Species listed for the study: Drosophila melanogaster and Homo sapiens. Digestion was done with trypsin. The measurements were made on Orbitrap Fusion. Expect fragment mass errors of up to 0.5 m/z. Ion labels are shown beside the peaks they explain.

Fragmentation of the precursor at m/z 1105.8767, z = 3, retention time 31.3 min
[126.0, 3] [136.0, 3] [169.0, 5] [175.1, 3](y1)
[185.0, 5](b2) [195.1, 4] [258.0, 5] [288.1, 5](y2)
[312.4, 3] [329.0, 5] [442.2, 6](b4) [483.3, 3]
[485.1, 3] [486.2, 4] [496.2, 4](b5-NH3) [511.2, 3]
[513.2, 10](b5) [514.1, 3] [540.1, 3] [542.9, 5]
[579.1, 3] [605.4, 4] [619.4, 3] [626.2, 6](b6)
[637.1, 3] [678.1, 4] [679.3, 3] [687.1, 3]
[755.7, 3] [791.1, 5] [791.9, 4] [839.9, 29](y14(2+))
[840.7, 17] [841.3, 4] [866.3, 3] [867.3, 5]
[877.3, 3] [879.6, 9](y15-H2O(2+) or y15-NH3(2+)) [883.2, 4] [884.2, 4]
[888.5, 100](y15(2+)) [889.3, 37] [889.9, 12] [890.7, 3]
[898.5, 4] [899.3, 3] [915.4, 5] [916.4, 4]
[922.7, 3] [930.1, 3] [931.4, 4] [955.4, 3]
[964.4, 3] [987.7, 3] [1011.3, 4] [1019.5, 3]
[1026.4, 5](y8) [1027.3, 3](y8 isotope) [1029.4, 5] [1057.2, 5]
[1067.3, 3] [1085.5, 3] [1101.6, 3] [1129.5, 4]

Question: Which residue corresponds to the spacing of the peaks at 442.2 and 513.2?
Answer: With a residue mass of 71.0, alanine (A) matches the gap of 71.0.

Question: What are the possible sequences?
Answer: ALEQAIQEFKVDPAPPPTEDIC(cam)TSFNELR (prob. 99%)

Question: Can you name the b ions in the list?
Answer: b2, b4, b5 and b6.

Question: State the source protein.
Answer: DNA methyltransferase 1-associated protein 1 (DMAP1, Q7K3D8, Drosophila melanogaster), residues 350 to 378.